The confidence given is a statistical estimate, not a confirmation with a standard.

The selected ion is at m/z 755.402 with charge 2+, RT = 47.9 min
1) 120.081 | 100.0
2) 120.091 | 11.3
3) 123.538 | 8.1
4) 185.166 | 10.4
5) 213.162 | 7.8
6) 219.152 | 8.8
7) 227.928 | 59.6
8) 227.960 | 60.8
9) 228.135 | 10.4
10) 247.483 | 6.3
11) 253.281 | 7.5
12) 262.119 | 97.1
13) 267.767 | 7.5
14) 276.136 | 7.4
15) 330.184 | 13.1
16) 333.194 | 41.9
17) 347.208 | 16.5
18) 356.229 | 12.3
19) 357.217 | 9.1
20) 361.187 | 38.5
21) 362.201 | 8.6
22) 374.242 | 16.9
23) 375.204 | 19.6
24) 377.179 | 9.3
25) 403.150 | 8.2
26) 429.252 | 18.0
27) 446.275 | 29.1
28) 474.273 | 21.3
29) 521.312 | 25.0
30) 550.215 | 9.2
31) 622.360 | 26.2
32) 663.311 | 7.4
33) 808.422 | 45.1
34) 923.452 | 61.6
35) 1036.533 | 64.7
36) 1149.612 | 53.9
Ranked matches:
1. GGFVLLDGETFQVK | 99%
Modifications: none
Chemical formula: C70H108N16O21
Explained intensity: 74%
Cleavages seen: 8 of 13
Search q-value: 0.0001
Order taken from the database: G1-F3, G8-E9, Q12-K14
Explained peaks: immonium F = 120.081; int VL-CO = 185.166; int VL = 213.162; int QV = 228.135; b3 = 262.119; int FQ = 276.136; a4 = 333.194; y3-H2O = 356.229; y3-NH3 = 357.217; b4 = 361.187; y3 = 374.242; int FQV = 375.204; int DGET = 403.150; a5 = 446.275; b5 = 474.273; y4 = 521.312; y5 = 622.360; y7 = 808.422; y8 = 923.452; y9 = 1036.533; y10 = 1149.612

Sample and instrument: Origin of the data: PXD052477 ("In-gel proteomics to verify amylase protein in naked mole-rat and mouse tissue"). Organisms in this study: Mus musculus and Heterocephalus glaber. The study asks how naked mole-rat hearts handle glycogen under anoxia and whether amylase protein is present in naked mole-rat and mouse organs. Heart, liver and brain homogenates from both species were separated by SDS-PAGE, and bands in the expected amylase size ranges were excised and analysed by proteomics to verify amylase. Sample conditions: extract: in-gel tryptic digest. Protein cleavage by trypsin. MS/MS on Orbitrap Exploris 480, fragmentation by HCD.